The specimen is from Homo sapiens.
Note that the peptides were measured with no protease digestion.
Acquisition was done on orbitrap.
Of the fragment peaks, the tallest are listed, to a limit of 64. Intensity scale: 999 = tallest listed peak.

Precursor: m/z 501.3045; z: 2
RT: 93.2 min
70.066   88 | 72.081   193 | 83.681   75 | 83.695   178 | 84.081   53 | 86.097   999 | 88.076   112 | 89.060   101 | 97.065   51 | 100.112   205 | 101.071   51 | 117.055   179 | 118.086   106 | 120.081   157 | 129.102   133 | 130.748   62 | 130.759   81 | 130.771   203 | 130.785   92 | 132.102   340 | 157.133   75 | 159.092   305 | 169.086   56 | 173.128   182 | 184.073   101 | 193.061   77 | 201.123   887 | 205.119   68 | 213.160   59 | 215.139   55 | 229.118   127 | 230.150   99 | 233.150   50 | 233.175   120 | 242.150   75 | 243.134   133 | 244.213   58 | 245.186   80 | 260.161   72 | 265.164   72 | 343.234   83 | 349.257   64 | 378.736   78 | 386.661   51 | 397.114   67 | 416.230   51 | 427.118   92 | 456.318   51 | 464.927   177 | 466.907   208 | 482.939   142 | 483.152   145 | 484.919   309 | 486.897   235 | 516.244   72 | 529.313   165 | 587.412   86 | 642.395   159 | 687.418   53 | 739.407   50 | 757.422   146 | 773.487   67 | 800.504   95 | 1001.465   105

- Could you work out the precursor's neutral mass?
  (m/z − 1.00728) × 2 = 1000.594 Da.

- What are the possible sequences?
  DLWTKIIL
Chance of being right: 0.99

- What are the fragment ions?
  * 84.08 = Imm-K-NH3
* 86.10 = Imm-L/I
* 132.10 = y1
* 159.09 = Imm-W
* 201.12 = a2
* 229.12 = b2
* 245.19 = y2
* 343.23 = int TKI
* 378.74 = y6-NH3++
* 416.23 = int WTK
* 456.32 = int TKII
* 516.24 = b4
* 529.31 = int LWTK
* 587.41 = y5
* 739.41 = b6-H2O
* 757.42 = b6
* 773.49 = y6

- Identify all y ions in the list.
  y1, y2, y5 and y6.

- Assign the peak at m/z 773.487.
  mz=773.487; ion=y6; description=the last 6 residues (WTKIIL), charge 1+

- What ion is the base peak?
  The annotation at m/z 86.097 is Imm-L/I, which stands for the immonium ion of leucine or isoleucine.